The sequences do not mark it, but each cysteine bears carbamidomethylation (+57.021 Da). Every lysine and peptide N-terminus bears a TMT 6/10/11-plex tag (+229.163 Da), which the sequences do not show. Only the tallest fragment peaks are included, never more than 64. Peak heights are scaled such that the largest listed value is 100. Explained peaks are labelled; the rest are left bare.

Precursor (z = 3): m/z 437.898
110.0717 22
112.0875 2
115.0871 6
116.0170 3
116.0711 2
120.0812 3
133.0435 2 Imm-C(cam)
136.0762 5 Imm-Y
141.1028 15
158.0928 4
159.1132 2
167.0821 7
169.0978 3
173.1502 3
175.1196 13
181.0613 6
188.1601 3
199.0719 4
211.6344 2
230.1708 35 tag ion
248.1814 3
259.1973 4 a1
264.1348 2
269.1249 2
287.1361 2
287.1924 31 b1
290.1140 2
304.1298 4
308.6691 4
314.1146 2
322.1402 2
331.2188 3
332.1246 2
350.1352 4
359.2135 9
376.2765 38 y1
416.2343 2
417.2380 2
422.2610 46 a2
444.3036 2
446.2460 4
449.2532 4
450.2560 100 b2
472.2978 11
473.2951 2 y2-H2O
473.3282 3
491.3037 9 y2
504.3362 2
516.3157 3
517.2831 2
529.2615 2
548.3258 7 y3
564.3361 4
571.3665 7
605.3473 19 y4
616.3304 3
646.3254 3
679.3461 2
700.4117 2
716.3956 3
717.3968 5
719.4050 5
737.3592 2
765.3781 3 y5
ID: GYPCGGN(deam)K (99%)
Mods: deamidation on N7 | Cleavages seen: 7 of 7 | Source protein: Cation-independent mannose-6-phosphate receptor (Igf2r, Q07113)

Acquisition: Species: Mus musculus. Conditions of this sample: strain: C57BL/6J; material: pancreatic islets.